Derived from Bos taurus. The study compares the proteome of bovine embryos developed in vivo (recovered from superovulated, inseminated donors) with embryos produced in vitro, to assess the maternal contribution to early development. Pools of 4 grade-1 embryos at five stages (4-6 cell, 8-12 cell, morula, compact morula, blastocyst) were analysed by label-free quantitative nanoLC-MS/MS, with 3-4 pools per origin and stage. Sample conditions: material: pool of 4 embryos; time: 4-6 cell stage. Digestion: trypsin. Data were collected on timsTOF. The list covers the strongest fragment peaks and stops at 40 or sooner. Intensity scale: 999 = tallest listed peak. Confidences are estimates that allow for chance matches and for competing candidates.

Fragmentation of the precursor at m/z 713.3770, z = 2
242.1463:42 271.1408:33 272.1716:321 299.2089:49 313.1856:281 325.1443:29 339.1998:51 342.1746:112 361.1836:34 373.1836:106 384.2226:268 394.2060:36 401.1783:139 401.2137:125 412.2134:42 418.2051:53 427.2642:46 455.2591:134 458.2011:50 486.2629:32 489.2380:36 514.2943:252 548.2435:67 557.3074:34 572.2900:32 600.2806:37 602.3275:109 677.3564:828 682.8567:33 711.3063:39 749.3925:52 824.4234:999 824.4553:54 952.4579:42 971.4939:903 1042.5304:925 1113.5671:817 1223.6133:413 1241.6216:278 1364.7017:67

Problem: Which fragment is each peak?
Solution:
272.1716	y2 +PR
401.2137	y3 +E
514.2943	y4 +L
677.3564	y5 +Y
824.4234	y6 +F
971.4939	y7 +F
1042.5304	y8 +A
1113.5671	y9 +A
1241.6216	y10 +Q
313.1856	b3 +AIQ
384.2226	b4 +A
455.2591	b5 +A
602.3275	b6 +F
749.3925	b7 +F
1223.6133	y10-18
427.2642	a5
242.1463	internal-IQ
271.1408	internal-QAA
418.2051	internal-QAAF

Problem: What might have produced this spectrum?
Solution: AIQAAFFYLEPR (0.99)

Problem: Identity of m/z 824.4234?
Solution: Ion y6 is the peak at m/z 824.4234: the last 6 residues (FYLEPR), charge 1+.

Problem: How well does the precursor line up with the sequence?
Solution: The calculated m/z comes out at 713.3799, for an error of -4.1 ppm.

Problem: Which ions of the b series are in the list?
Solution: b3, b4, b5, b6 and b7.

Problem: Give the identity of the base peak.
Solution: Peak m/z 824.4234 -> y6: the last 6 residues (FYLEPR), charge 1+.